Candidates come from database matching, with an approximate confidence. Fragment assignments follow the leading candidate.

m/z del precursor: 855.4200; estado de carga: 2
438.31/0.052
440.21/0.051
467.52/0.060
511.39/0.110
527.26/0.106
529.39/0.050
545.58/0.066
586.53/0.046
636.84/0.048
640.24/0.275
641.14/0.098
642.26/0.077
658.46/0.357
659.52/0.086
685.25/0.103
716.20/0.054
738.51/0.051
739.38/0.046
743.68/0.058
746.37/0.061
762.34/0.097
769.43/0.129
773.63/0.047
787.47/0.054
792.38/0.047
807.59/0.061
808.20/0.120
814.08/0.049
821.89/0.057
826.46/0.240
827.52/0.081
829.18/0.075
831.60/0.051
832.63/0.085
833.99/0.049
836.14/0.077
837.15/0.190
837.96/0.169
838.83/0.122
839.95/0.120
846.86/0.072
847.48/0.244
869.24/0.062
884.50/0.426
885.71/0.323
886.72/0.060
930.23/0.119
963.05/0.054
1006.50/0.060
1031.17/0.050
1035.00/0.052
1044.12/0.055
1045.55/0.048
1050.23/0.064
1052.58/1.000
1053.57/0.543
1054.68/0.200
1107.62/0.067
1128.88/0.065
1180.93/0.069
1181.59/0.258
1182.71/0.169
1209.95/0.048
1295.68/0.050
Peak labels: 787.47 y8, 884.50 y9, 1052.58 y11, 1181.59 y12, 529.39 b6, 658.46 b7, 826.46 b9, 1107.62 b12, 511.39 b6-H2O, 640.24 b7-H2O, 769.43 y8-H2O or y16++, 641.14 b7-H2O isotope, 659.52 b7 isotope, 827.52 b9 isotope, 1053.57 y11 isotope, 1182.71 y12 isotope
First choice: ATGDAIEPAPPSQGAEAK [90%]
Chemical formula: C72H116N20O28 | Calculated mass: 1708.8268 Da | Error: -0.8 ppm | Organism: Homo sapiens | Measured neutral mass: 1708.825 Da | Termini: one end was not made by the enzyme

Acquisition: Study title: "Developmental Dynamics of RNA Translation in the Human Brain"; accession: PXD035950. The sample was sourced from Homo sapiens. The sample was digested using trypsin. How were the spectra acquired? On LTQ Orbitrap Velos, using CID. Expect fragment mass errors of up to 0.5 m/z.